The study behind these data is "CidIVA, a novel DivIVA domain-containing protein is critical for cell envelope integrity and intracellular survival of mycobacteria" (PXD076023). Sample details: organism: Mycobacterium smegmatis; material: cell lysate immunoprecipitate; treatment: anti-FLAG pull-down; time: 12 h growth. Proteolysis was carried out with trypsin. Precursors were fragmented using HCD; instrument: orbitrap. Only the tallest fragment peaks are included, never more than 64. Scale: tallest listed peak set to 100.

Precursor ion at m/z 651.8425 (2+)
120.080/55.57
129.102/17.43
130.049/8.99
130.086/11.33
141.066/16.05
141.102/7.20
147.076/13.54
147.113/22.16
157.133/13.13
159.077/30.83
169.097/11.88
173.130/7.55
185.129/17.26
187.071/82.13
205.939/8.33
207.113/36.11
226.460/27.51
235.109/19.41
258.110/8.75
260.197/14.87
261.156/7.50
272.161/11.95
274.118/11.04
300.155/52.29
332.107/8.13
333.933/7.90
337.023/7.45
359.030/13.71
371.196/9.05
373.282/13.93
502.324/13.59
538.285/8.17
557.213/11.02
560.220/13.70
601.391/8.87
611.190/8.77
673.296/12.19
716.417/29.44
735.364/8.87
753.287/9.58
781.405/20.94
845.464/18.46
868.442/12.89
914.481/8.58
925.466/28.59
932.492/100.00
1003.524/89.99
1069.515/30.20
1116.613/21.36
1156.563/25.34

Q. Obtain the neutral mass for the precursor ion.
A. Multiplying (m/z − 1.00728) by 2 gives a neutral mass of 1301.670 Da.

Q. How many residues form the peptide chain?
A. Number of residues: 12.

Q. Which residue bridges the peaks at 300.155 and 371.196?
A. The interval measures 71.041 and matches alanine (A), residue mass 71.037.

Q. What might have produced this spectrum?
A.
  GELASEDVEILK (secure, 99%)

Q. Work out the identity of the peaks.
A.
129.102: y1-H2O
130.086: y1-NH3
147.113: y1
157.133: internal-LA-CO
159.077: a2
185.129: internal-LA
187.071: b2
260.197: y2
272.161: a3
300.155: b3
332.107: internal-SED
371.196: b4
373.282: y3
502.324: y4
601.391: y5
716.417: y6
845.464: y7
914.481: y8-H2O
932.492: y8
1003.524: y9
1116.613: y10
1156.563: b11

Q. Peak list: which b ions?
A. b2, b3, b4 and b11.

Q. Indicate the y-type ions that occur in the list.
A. y1, y2, y3, y4, y5, y6, y7, y8, y9 and y10.